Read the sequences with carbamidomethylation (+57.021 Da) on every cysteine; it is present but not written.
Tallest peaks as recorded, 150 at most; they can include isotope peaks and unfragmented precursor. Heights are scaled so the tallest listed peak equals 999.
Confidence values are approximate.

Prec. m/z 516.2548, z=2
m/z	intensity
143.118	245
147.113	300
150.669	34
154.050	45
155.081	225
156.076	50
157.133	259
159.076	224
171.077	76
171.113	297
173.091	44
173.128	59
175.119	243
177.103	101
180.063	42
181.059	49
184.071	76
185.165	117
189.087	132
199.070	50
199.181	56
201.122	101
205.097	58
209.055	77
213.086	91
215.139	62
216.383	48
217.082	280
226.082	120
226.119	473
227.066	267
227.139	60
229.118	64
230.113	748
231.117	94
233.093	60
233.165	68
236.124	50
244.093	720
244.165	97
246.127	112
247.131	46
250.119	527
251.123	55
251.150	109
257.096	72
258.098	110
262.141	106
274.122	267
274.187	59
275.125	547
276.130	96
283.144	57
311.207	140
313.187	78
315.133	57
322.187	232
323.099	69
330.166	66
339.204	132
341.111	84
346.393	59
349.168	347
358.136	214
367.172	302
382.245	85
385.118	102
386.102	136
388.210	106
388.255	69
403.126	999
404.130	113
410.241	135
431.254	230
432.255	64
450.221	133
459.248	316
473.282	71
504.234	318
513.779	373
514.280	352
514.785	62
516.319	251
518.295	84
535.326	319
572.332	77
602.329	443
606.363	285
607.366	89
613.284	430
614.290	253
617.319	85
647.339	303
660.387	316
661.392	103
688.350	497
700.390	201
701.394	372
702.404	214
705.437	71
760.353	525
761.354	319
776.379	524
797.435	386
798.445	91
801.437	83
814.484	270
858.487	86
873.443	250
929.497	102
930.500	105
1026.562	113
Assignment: SAIFYTSDK
P(correct): 90%
PTMs: none | Chemical formula: C47H70N10O16 | Theoretical neutral mass: 1030.4971 Da | Mass error: -2.0 ppm | Bonds covered: 7 of 8 | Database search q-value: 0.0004 | Source protein: Peptide methionine sulfoxide reductase MsrA (msrA, A0A1Z3NAI8) | Taxon: Bdellovibrio bacteriovorus | Observed mass: 1030.495 Da
Identified fragments: [(147.113, "y1"), (262.141, "y2"), (349.168, "y3"), (450.221, "y4"), (613.284, "y5"), (760.353, "y6"), (873.443, "y7"), (159.076, "b2"), (244.165, "a3"), (614.290, "y5 iso1"), (761.354, "y6 iso1")]
Further peaks fit a co-eluting peptide: SELVEANLR [z=2] - y1 175.119, b2 217.082, b3 330.166, y4 473.282, y5 602.329, y6 701.394, y7 814.484

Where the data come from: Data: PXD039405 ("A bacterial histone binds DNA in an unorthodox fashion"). Conditions of this sample: organism: Bdellovibrio bacteriovorus; material: cells; extract: whole cell extract; method: Q Exactive, HCD, 120 min gradient. Enzyme used for proteolysis: trypsin. The fragments were produced by HCD.